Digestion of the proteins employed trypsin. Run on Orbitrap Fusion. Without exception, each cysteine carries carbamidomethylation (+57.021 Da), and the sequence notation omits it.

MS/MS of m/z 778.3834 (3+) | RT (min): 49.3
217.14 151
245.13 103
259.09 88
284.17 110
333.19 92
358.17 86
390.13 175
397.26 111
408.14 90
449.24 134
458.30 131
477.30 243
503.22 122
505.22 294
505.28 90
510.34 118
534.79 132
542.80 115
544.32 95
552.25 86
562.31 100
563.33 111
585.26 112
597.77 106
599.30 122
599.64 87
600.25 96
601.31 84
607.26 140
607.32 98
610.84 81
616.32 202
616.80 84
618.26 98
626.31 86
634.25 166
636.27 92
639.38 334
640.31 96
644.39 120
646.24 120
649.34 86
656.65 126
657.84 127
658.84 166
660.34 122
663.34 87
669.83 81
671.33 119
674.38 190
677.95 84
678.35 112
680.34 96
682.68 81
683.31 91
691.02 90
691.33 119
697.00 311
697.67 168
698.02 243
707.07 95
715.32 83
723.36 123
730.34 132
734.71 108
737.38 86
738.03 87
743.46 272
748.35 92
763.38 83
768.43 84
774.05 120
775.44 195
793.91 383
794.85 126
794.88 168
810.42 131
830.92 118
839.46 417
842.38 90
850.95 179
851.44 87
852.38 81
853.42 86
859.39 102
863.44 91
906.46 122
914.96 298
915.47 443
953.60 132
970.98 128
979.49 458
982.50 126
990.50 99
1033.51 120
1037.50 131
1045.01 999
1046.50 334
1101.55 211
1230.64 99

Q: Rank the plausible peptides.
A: MIMEELNIEYDLAEELLHK (0.99)

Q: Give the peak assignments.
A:
| m/z | ion |
|---|---|
| 284.17 | y2 |
| 397.26 | y3 |
| 510.34 | y4 |
| 639.38 | y5 |
| 768.43 | y6 |
| 839.46 | y7 |
| 1230.64 | y10 |
| 680.34 | y11++ |
| 793.91 | y13++ |
| 914.96 | y15++ |
| 979.49 | y16++ |
| 1045.01 | y17++ |
| 1101.55 | y18++ |
| 734.71 | y18+++ |
| 245.13 | b2 |
| 505.22 | b4 |
| 634.25 | b5 |
| 607.32 | y10-NH3++ |
| 671.33 | y11-H2O++ |
| 906.46 | y15-NH3++ |
| 970.98 | y16-NH3++ |
| 358.17 | b3-H2O |
| 217.14 | a2 |
| 390.13 | int. MEE |
| 408.14 | int. EYD |
| 503.22 | int. IMEE |